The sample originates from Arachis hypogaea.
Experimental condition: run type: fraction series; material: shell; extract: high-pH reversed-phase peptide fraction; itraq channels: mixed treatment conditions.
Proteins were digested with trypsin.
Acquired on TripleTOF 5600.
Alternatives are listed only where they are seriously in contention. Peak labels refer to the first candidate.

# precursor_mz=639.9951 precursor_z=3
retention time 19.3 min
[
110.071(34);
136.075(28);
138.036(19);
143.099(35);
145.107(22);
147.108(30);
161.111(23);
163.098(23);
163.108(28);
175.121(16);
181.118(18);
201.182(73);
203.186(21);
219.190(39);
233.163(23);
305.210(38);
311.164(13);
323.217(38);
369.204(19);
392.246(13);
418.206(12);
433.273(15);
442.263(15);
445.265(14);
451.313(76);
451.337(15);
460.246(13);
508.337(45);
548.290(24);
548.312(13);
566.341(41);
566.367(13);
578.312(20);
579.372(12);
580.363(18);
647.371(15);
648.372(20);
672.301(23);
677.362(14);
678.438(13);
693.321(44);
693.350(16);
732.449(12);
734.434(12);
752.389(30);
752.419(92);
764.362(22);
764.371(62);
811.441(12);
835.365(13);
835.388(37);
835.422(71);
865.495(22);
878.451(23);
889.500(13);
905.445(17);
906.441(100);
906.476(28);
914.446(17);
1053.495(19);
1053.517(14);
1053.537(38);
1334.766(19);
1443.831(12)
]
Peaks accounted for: b1 = 392.246; b2-H2O = 445.265; y1 = 451.313; y2 = 566.341; b3 = 578.312; y4 = 752.419; b5 = 764.371; b6 = 835.422; y5 = 865.495; a7 = 878.451; b7 = 906.441; b8 = 1053.517
Rank 1: [iTRAQ8plex]-SADDAAAFIGEN[Deamidated]K[iTRAQ8plex], 99%
Modifications: an iTRAQ 8-plex tag on the N-terminus, deamidation on N12 and an iTRAQ 8-plex tag on K13
Calculated monoisotopic mass: 1916.9941 Da
Share of listed intensity explained: 32%
Bonds covered: 9 of 12
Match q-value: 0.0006
From protein: Protein disulfide-isomerase (Ahy_A07g033739, A0A445C9Y8)
Location: 153-165
Taxon: Arachis hypogaea
Measured neutral mass: 1916.963 Da